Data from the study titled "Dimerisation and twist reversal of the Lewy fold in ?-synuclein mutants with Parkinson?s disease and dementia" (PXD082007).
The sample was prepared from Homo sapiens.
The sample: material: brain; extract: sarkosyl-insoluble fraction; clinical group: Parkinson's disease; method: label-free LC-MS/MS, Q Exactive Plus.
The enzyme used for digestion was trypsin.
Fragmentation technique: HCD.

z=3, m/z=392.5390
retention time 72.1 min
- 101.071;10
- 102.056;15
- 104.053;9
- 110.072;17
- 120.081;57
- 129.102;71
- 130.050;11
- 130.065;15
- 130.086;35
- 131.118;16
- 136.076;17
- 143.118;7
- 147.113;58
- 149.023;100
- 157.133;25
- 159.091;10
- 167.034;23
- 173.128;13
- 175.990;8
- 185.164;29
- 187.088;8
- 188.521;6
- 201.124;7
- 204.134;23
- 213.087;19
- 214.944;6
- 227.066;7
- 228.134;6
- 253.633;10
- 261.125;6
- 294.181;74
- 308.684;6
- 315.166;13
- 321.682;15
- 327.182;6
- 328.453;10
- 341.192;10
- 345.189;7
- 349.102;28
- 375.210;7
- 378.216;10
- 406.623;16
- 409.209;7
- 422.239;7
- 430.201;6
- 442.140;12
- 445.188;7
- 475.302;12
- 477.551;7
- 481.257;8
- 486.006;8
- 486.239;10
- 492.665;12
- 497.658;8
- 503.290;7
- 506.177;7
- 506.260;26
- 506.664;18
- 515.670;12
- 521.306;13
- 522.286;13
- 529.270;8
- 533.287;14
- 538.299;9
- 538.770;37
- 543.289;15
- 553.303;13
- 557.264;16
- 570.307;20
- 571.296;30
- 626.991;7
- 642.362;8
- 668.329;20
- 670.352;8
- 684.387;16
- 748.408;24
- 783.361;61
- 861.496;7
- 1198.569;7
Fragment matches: 147.113 [y_1] | 294.181 [y_2] | 409.209 [y_3] | 506.260 [y_4] | 253.633 [y_4 2+] | 481.257 [y_8 2+] | 538.770 [y_9 2+] | 557.264 [b_5] | 670.352 [b_6] | 129.102 [y_1-H2O] | 130.086 [y_1-NH3] | 529.270 [a_5] | 120.081 [imm. F]
Interpretation: VDDRALPDFK
Certainty: confident, 99%
PTMs: none
Calculated mass: 1174.5982 Da
Error: -2.6 ppm
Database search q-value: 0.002
Observed mass: 1174.595 Da
Specificity: one end was not made by the enzyme
Order taken from the database: D3-A5